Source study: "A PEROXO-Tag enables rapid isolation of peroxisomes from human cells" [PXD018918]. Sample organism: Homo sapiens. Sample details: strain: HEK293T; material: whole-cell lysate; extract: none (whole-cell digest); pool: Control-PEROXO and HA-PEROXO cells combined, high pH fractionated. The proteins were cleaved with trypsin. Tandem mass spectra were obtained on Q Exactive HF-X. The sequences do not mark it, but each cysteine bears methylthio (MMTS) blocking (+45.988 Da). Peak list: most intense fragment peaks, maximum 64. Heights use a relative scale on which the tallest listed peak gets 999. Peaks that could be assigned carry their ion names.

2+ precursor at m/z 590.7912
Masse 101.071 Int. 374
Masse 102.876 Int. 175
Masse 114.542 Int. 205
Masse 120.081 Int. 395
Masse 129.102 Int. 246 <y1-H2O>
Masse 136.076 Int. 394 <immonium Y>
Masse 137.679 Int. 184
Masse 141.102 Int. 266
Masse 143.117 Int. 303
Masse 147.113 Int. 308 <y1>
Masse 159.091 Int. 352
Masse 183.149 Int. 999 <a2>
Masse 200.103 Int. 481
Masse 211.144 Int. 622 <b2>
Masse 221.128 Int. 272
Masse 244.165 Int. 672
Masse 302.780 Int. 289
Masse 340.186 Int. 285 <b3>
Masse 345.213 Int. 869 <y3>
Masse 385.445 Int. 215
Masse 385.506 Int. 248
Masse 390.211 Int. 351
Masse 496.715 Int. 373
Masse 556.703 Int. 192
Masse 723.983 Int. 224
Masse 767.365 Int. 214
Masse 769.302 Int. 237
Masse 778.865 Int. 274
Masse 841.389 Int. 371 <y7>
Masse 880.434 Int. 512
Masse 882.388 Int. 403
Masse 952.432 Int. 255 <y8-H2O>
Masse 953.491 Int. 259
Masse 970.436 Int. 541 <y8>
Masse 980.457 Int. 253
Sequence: PLELCYAPTK
Est. probability: 0.70
Other candidates: n/a
Observed mass: 1179.568 Da